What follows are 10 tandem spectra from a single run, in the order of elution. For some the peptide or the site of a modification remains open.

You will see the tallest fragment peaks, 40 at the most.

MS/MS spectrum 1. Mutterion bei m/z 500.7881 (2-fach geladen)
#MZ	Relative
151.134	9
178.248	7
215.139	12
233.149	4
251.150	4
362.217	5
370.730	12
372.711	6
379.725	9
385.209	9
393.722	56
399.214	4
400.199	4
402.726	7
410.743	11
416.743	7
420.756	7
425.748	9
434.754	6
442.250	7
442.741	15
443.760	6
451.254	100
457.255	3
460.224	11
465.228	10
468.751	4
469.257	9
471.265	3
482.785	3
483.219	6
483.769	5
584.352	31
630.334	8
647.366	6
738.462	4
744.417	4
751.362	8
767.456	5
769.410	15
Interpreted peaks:
215.139 y2
362.217 y7-NH3++
370.730 y7++
385.209 b7-NH3++
393.722 b7++
399.214 b3-H2O
400.199 b3-NH3
410.743 y8-NH3++
442.250 b8++
584.352 y6
630.334 b6
769.410 b7-NH3
Top candidate: YPRGGVRPV (prob. 99%)
Chemical formula: C45H73N15O11
Precursor mass error: +0.2 ppm
Backbone bonds with an ion: 5 of 8
Protein's organism: Homo sapiens

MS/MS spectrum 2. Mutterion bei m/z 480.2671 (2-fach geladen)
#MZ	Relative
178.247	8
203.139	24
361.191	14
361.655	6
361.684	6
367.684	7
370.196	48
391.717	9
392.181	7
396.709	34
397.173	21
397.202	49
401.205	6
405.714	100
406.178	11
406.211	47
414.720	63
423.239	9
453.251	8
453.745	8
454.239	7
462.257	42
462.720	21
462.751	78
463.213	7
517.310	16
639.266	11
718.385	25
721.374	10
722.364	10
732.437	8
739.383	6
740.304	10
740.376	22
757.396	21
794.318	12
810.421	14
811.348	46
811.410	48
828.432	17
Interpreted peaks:
203.139 y2
370.196 b7-H2O++
405.714 b8-H2O++
406.211 b8-NH3++
414.720 b8++
718.385 y7
739.383 b7-H2O
740.376 b7-NH3
757.396 b7
810.421 b8-H2O
811.410 b8-NH3
828.432 b8
Top candidate: QIRTNGSAL (prob. 90%)
Chemical formula: C39H70N14O14
Precursor mass error: +0.1 ppm
Backbone bonds with an ion: 3 of 8
Protein's organism: Homo sapiens

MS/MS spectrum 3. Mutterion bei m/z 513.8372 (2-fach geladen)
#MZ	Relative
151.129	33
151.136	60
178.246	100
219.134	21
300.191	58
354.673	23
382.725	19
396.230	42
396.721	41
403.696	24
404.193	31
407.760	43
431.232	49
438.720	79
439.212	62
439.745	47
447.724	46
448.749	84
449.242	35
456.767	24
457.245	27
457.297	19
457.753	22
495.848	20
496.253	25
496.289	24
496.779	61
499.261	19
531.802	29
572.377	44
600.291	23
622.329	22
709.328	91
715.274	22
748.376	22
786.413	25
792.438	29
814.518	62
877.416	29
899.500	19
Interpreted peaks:
407.760 y7++
457.297 y8++
572.377 y5
814.518 y7
Top candidate: IVELLKRVG (prob. 55%)

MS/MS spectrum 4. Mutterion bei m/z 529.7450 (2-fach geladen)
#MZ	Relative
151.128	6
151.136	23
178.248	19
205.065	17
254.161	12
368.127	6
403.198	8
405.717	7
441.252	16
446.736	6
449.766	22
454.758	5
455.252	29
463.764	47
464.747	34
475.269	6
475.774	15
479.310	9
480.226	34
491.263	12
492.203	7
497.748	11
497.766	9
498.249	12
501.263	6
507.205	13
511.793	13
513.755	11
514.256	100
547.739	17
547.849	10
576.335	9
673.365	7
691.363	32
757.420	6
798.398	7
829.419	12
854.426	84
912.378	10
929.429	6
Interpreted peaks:
205.065 b2
368.127 b3
497.748 precursor-CH4SO++
498.249 precursor-CH4SO++ isotope
576.335 y6
691.363 y7
854.426 y8
912.378 b9
Top candidate: GM[+15.9949]YDSSLAAK (prob. 90%)
Chemical formula: C44H71N11O17S
Precursor mass error: +0.4 ppm
Backbone bonds with an ion: 4 of 9
Protein's organism: Homo sapiens

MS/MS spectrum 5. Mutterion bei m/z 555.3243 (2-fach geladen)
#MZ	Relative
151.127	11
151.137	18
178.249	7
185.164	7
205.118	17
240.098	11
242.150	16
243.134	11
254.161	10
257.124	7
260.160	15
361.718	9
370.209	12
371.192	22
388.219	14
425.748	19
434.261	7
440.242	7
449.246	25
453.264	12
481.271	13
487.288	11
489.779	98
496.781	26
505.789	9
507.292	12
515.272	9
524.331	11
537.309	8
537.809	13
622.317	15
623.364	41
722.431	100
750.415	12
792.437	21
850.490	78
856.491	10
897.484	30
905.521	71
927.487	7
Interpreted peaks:
242.150 y2-H2O
243.134 y2-NH3
254.161 b2
257.124 int(QQ)
260.160 y2
361.718 b7++
370.209 y3-H2O
371.192 y3-NH3
388.219 y3
425.748 b8++
487.288 y4
489.779 b9++
623.364 b6
722.431 b7
850.490 b8
856.491 y8
Top candidate: RPNALAVQQL (prob. 99%)
Chemical formula: C48H84N16O14
Precursor mass error: -1.1 ppm
Backbone bonds with an ion: 5 of 9
Protein's organism: Homo sapiens
Likely also present: VIFKDFVNK, charge 2, m/z 555.32; its peaks: y4 507.292, y5 622.317, b6 750.415, y7 897.484

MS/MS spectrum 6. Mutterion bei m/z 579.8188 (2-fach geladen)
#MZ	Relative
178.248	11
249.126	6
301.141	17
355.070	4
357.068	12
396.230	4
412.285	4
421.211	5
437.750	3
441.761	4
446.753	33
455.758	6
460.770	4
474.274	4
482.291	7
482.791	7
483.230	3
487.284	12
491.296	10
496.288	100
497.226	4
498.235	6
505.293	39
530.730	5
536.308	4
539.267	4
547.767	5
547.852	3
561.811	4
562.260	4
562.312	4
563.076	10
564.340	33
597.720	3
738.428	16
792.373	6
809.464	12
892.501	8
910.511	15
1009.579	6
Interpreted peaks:
249.126 y2
396.230 b9-H2O++
421.211 y4
446.753 b10-H2O++
455.758 b10++
496.288 b11-H2O++
505.293 b11++
738.428 b8
809.464 b9
892.501 b10-H2O
910.511 b10
1009.579 b11
Top candidate: TPRGGVGIATVM (prob. 90%)
Chemical formula: C49H87N15O15S
Precursor mass error: +0.3 ppm
Backbone bonds with an ion: 4 of 11
Protein's organism: Homo sapiens

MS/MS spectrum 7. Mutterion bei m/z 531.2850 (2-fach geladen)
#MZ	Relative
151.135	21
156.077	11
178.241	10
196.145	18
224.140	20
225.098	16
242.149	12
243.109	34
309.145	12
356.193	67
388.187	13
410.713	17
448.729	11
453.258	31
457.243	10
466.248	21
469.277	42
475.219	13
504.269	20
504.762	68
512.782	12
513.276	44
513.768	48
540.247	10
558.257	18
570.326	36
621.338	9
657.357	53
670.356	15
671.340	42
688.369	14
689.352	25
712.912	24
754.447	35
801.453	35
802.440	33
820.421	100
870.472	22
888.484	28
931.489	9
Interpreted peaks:
156.077 y1
224.140 b2-H2O
225.098 y2-H2O
242.149 b2
243.109 y2
356.193 y3
388.187 b3-NH3
410.713 y7++
469.277 y4
475.219 b4-NH3
570.326 y5
657.357 y6
688.369 b6-H2O
689.352 b6-NH3
801.453 b7-H2O
802.440 b7-NH3
820.421 y7
888.484 b8-H2O
Top candidate: QLYSTILSH (prob. 99%)
Chemical formula: C48H76N12O15
Precursor mass error: +0.1 ppm
Backbone bonds with an ion: 7 of 8
Protein's organism: Homo sapiens

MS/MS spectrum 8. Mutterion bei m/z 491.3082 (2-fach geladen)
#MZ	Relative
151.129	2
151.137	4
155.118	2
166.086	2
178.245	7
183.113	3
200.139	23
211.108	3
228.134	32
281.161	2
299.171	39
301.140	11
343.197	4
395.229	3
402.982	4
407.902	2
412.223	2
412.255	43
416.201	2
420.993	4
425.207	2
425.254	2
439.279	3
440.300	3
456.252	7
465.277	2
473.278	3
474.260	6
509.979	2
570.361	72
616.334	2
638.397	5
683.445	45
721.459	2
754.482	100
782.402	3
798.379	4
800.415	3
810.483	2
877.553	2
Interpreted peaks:
200.139 a2
211.108 b2-NH3
228.134 b2
281.161 b3-H2O
299.171 b3
395.229 b4-NH3
412.255 b4
570.361 y5
683.445 y6
721.459 b7
754.482 y7
Top candidate: NLAIPVINK (prob. 99%)
Chemical formula: C45H80N12O12
Precursor mass error: -0.0 ppm
Backbone bonds with an ion: 4 of 8
Protein's organism: Homo sapiens

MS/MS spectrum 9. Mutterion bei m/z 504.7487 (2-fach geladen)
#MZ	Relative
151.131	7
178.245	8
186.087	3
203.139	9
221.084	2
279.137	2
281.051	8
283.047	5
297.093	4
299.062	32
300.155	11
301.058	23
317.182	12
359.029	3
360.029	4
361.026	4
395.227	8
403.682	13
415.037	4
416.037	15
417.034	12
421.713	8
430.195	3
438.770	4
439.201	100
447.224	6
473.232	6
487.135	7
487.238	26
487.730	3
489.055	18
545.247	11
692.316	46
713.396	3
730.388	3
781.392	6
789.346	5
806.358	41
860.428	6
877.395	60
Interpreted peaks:
186.087 int(NA)
203.139 y2
300.155 y3-NH3
317.182 y3
403.682 b7++
430.195 b8-H2O++
439.201 b8++
447.224 y4-NH3
545.247 b5
692.316 b6
806.358 b7
877.395 b8
Top candidate: [-17.0265]-QPQHAFNAL (prob. 99%)
Chemical formula: C46H65N13O13
Precursor mass error: +0.4 ppm
Backbone bonds with an ion: 4 of 8
Protein's organism: Homo sapiens

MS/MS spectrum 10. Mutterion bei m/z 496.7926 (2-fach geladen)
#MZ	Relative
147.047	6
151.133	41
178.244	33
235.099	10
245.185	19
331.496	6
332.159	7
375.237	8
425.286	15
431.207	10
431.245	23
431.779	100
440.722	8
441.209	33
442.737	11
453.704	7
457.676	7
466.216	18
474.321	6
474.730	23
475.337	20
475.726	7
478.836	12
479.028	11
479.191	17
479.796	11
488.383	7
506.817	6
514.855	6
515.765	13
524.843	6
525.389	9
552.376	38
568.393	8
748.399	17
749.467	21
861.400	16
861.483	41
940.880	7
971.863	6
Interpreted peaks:
245.185 y2
441.209 b4
552.376 y5
748.399 b7
861.483 b8
Top candidate: SPQQPPLLL (prob. 90%)
Chemical formula: C46H77N11O13
Precursor mass error: +0.4 ppm
Backbone bonds with an ion: 3 of 8
Protein's organism: Homo sapiens

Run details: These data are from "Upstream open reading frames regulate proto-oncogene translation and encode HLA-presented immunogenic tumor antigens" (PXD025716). The sample was prepared from Homo sapiens. Sample conditions: material: CD34-enriched hematopoietic progenitor cells from mobilized blood; clinical group: benign (no hematological malignancy); extract: HLA class I peptides (W6/32 immunoaffinity); method: nano-LC-MS/MS, Orbitrap Fusion Lumos, CID, positive. Protease: none. The peptide ions were fragmented by CID.